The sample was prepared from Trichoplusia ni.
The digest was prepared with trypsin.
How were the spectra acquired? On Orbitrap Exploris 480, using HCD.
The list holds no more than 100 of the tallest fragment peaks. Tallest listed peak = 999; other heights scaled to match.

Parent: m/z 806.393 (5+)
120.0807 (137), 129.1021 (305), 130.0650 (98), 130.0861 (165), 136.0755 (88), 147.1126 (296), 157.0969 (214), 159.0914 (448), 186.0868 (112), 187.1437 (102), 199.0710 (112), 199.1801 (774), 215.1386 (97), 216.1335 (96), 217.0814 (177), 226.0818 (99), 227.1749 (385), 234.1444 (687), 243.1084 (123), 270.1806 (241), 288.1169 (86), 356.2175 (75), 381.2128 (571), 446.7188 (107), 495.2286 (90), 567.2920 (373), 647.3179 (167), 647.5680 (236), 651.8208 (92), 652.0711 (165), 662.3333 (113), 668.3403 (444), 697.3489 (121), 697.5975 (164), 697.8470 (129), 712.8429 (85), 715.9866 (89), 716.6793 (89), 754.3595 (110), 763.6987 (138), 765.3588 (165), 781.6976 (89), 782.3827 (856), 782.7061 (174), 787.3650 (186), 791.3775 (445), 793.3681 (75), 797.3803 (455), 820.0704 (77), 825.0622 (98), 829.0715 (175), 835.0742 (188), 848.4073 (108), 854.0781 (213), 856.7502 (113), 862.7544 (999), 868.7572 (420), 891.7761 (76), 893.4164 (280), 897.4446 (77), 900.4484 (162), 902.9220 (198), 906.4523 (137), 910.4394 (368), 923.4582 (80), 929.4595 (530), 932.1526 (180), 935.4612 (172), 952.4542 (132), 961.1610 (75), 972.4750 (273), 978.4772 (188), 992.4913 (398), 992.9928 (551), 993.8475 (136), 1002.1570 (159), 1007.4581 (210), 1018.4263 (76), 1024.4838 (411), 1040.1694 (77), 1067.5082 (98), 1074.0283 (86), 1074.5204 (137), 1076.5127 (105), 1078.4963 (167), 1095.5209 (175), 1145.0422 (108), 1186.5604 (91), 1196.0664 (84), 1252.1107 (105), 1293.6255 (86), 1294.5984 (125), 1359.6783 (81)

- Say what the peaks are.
  120.0807  immonium F
129.1021  y1-H2O
130.0861  y1-NH3
147.1126  y1
159.0914  immonium W
186.0868  int(AN)
187.1437  int(TI-CO)
199.0710  int(SE-H2O)
199.1801  a2
215.1386  int(TI)
216.1335  y2-H2O
217.0814  int(SE)
227.1749  b2
234.1444  y2
243.1084  int(NQ)
288.1169  int(SEA)
356.2175  b3
381.2128  y3
446.7188  y7-H2O²⁺
567.2920  y4
668.3403  y5
712.8429  b11²⁺
754.3595  b6-H2O
763.6987  b18³⁺
765.3588  y6-NH3
782.3827  y6
797.3803  b19³⁺
835.0742  b20³⁺
868.7572  b21³⁺
893.4164  y7-NH3
902.9220  b14²⁺
906.4523  b22³⁺
910.4394  y7
935.4612  b23³⁺
952.4542  b15²⁺
978.4772  b24³⁺
1002.1570  b25³⁺
1007.4581  y8-NH3
1024.4838  y8
1040.1694  b26³⁺
1067.5082  b17-H2O²⁺
1076.5127  b17²⁺
1078.4963  y9-NH3
1095.5209  y9
1145.0422  b18²⁺
1186.5604  b19-H2O²⁺
1252.1107  b20²⁺
1293.6255  b21-H2O²⁺

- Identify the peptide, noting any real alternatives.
  LLEQC[Carbamidomethyl]QHMERVWGHVFTHTITLSEANQNTWFSK
Estimated probability: 0.99

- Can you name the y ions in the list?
  y1, y2, y3, y4, y5, y6, y7, y8 and y9.